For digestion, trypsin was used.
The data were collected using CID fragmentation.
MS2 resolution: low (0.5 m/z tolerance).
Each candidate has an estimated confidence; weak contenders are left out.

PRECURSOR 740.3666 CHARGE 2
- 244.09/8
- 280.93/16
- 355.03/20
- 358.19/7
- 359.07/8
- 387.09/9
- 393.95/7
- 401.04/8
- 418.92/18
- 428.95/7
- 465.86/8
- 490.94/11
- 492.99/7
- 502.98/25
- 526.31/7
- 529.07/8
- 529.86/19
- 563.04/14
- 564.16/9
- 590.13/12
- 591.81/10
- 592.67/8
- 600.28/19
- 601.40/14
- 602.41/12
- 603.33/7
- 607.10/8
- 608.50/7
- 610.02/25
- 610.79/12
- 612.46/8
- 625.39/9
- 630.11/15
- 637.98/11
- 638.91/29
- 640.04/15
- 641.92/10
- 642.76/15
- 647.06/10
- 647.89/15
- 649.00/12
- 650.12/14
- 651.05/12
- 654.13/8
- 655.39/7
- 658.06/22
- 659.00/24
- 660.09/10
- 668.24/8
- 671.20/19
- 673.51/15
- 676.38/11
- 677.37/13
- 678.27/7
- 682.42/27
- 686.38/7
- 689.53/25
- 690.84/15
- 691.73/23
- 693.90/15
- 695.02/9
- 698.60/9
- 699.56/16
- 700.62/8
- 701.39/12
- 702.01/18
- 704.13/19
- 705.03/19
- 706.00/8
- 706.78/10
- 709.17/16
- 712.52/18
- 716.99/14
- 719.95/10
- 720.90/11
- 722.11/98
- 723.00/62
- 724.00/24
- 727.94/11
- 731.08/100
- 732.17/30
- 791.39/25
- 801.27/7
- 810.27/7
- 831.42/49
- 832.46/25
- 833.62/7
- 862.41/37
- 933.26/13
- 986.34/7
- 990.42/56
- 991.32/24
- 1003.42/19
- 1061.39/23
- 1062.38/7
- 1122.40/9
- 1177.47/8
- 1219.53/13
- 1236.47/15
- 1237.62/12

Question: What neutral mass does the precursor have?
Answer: Multiplying (m/z − 1.00728) by 2 gives a neutral mass of 1478.719 Da.

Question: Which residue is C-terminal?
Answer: Lysine [K].

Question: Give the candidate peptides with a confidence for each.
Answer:
* FIGTAGAANSTMNPK (99%)

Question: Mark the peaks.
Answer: 244.09: y(2); 358.19: y(3); 590.13: y(5); 677.37: y(6); 791.39: y(7); 862.41: y(8); 933.26: y(9); 990.42: y(10); 1061.39: y(11); 1219.53: y(13); 689.53: b(8); 1122.40: b(12); 1236.47: b(13); 401.04: b(4)-18; 529.07: b(6)-18; 600.28: b(7)-18; 731.08: prec-18^2; 678.27: y(6) 13C; 1062.38: y(11) 13C; 1237.62: b(13) 13C

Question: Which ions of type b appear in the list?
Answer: b8, b12 and b13.